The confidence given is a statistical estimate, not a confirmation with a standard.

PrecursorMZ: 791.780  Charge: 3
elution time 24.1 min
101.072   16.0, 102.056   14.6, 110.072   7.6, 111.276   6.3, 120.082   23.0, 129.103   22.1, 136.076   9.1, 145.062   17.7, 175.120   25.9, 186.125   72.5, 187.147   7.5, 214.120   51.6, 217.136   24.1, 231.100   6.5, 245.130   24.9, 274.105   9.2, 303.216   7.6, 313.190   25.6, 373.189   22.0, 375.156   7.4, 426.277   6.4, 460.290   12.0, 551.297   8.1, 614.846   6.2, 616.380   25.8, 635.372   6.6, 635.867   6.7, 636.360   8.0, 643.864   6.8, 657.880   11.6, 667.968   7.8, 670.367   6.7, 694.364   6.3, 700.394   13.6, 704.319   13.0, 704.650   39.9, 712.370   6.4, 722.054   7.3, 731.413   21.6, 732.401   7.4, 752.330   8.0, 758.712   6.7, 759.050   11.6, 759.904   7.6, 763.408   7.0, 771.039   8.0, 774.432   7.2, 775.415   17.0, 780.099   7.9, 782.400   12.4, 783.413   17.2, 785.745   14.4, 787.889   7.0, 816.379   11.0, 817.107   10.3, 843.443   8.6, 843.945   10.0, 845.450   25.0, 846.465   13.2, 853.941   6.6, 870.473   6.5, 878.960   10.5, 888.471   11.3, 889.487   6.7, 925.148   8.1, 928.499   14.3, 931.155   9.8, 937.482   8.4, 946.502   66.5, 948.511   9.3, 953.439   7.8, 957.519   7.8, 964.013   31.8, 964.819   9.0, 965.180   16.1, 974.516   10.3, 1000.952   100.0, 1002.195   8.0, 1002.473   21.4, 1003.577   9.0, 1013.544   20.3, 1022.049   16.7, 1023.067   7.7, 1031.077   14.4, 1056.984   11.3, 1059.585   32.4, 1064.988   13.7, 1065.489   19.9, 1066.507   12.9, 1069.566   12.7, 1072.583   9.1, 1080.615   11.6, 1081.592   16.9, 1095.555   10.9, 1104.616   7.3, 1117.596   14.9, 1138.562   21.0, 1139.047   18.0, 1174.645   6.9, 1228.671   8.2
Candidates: unknown
Observed mass: 2372.318 Da

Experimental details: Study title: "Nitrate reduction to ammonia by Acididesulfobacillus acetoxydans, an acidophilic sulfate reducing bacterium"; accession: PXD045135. Organism: Acididesulfobacillus acetoxydans. Recorded for this sample: strain: DSM 29876; material: cells; medium: anoxic basal medium with glycerol and yeast extract; time: mid-exponential phase; treatment: sulfate as electron acceptor (20 mM sulfate). Digestion of the proteins employed trypsin. Instrument: Orbitrap Exploris 480; fragmentation: HCD.